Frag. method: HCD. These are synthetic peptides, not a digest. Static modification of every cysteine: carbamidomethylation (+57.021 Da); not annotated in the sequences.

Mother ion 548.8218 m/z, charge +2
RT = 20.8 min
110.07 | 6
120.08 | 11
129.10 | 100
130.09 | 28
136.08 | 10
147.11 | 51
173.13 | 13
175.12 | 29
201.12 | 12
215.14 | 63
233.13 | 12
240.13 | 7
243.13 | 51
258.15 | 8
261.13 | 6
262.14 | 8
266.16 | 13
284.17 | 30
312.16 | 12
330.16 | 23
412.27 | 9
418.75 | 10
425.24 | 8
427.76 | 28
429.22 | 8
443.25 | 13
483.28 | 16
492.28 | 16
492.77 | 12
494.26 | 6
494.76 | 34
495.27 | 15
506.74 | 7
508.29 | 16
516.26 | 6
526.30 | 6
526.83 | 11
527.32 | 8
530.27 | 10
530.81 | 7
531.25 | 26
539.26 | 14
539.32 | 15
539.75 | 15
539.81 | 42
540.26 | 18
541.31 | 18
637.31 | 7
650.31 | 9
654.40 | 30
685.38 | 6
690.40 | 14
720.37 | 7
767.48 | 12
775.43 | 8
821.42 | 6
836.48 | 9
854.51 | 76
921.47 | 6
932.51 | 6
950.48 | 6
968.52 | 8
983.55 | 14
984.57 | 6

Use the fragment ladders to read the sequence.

Neutral precursor mass: 1095.629 Da, from m/z 548.8218 at charge 2+.

y ladder as read from the C-terminus, with water plus a proton (19.018) as the base:
y1 147.11: +128.09 = K
y2 284.17: +137.06 = H
y3 412.27: +128.10 = K
y4 541.31: +129.04 = E
y5 654.40: +113.09 = L/I
y6 767.48: +113.08 = L/I
y7 854.51: +87.03 = S
y8 983.55: +129.04 = E
What is left from the last y ion to MH+: 113.09 = L/I

Series: b; read from: N-terminus; start: a proton (1.007):
b2 243.13: +242.12 = a gap that fits E + L/I, or K + N (order open)
b3 330.16: +87.03 = S
b4 443.25: +113.09 = L/I
b6 685.38: +242.13 = a gap that fits E + L/I, or K + N (order open)
(MH+ - H2O) less the final b ion: 393.25 = unidentified residues

The matching sequence is LESLLEKHK, which has a calculated mass of 1095.629 Da. The masses do not tell L from I, so that choice is not read from the ladders.

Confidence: secure
Ion assignments: {"y1-18": 129.10, "y7": 854.51, "a2": 215.14, "y1": 147.11, "b2": 243.13, "precursor-18(2+)": 539.81, "y2": 284.17, "y5": 654.40, "y7(2+)": 427.76, "y1-17": 130.09, "b3": 330.16, "y4": 541.31, "y8(2+)": 492.28, "internal LEKH": 508.29, "y8-18(2+)": 483.28, "y8": 983.55, "b4": 443.25, "internal SL-28": 173.13, "y2-18": 266.16, "b3-18": 312.16, "y6": 767.48, "internal SL": 201.12, "y7-18(2+)": 418.75, "y3": 412.27, "internal EK": 258.15, "b4-18": 425.24, "internal EK-18": 240.13, "b8-18": 932.51, "imm(H)": 110.07, "b6": 685.38}